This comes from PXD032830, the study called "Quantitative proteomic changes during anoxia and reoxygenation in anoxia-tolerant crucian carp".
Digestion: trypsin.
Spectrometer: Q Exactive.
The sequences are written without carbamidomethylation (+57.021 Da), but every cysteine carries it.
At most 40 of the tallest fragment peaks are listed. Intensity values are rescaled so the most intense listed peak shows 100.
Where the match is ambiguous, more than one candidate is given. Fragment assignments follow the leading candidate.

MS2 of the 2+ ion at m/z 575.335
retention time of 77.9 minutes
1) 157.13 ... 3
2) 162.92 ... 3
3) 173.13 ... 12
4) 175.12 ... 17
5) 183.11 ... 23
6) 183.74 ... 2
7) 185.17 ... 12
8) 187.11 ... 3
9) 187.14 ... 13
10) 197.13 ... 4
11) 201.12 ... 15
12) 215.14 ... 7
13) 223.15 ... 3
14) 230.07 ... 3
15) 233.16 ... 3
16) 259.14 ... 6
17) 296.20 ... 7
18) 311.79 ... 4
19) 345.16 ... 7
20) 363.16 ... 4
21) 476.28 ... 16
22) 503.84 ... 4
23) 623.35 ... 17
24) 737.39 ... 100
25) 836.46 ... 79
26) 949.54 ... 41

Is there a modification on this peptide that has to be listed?
Modifications to report: none.

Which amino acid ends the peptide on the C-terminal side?
It is arginine (R).

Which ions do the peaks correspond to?
175.12 = y1+ | 476.28 = y4+ | 623.35 = y5+ | 737.39 = y6+ | 836.46 = y7+ | 949.54 = y8+ | 201.12 = b2+ | 259.14 = y2-NH3+ | 183.11 = b2-H2O+ | 296.20 = b3-H2O+ | 173.13 = a2+ | 187.14 = internal-TL-CO | 197.13 = internal-TL-H2O | 215.14 = internal-TL | 345.16 = internal-NFT-H2O | 363.16 = internal-NFT

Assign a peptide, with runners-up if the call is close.
1) VTLVNFTVTR (99%)

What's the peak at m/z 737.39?
Identity of m/z 737.39: y6+ - the last 6 residues (NFTVTR), charge 1+.

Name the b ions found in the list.
b2.

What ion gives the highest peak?
At m/z 737.39 the ion is y6+, which denotes the last 6 residues (NFTVTR), charge 1+.